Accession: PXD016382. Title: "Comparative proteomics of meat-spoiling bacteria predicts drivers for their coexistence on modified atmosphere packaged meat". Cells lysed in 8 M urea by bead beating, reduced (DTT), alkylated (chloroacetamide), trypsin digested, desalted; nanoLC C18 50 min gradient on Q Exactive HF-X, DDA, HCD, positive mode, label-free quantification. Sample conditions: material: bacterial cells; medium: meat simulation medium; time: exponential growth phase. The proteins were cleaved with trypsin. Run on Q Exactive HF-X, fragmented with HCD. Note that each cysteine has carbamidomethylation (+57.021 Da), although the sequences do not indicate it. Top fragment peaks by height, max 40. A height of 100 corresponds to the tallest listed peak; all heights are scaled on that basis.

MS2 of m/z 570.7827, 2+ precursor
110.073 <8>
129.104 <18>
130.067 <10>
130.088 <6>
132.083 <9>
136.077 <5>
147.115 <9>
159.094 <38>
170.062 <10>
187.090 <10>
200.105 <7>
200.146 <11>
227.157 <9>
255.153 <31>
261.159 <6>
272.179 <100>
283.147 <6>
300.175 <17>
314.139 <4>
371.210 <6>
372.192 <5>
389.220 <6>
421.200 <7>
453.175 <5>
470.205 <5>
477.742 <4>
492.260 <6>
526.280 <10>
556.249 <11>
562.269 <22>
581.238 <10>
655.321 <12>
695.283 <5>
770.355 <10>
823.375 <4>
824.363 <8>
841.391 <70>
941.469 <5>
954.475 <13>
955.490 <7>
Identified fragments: 110.073 is immonium H, 129.104 is y1-H2O, 130.088 is y1-NH3, 147.115 is y1, 159.094 is immonium W, 261.159 is y2, 272.179 is a2, 300.175 is b2, 371.210 is b3, 372.192 is y3-NH3, 389.220 is y3, 421.200 is y7++, 453.175 is ADEH internal, 477.742 is y8++, 526.280 is y4, 562.269 is precursor-NH3++, 655.321 is y5, 770.355 is y6, 823.375 is y7-H2O, 824.363 is y7-NH3, 841.391 is y7, 954.475 is y8
Best match: WIADEHQNK (prob. 0.99)
PTMs: none | Chemical formula: C50H73N15O16 | Calculated mass: 1139.5360 Da | Mass error: +13.0 ppm | From protein: Ribosomal RNA small subunit methyltransferase E (RAK27_05045, A0AAW9JQZ2) | Position in protein: 66-74 | Residues whose order the peaks leave open: none